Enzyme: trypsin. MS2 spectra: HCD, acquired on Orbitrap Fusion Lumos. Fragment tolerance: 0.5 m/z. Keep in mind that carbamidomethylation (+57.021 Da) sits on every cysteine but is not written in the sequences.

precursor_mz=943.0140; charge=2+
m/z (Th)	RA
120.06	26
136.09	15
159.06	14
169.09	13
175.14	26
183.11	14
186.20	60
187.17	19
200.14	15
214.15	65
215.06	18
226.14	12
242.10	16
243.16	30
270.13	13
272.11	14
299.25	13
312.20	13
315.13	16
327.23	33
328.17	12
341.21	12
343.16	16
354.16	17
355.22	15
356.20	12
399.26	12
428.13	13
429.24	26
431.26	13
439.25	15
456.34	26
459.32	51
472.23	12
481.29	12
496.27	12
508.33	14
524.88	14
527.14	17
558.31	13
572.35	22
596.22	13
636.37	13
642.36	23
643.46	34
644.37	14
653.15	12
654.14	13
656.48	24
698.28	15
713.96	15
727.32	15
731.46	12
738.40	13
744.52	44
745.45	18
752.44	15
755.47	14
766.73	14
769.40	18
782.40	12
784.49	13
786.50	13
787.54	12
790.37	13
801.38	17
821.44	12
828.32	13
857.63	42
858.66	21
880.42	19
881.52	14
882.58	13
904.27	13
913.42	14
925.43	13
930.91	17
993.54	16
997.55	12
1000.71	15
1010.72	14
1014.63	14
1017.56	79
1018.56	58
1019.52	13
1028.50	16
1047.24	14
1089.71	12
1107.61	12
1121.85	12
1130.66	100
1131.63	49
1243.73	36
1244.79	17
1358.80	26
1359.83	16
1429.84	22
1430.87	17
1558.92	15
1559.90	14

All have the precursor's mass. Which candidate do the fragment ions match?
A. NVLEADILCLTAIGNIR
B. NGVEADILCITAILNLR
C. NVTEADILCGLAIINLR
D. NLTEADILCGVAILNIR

A, peptide NVLEADILCLTAIGNIR. Per candidate, the matched b and y ions number 20 for A, 3 for B, 3 for C and 5 for D.

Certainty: 99%
Ions assigned: 175.14 y1; 459.32 y4; 572.35 y5; 643.46 y6; 744.52 y7; 857.63 y8; 1017.56 y9; 1130.66 y10; 1243.73 y11; 1358.80 y12; 1429.84 y13; 1558.92 y14; 214.15 b2; 327.23 b3; 456.34 b4; 642.36 b6; 755.47 b7; 1028.50 b9; 439.25 b4-NH3; 738.40 b7-NH3; 186.20 a2; 299.25 a3; 644.37 y6 iso1; 745.45 y7 iso1; 858.66 y8 iso1; 1018.56 y9 iso1; 1131.63 y10 iso1; 1244.79 y11 iso1; 1359.83 y12 iso1; 1430.87 y13 iso1; 1559.90 y14 iso1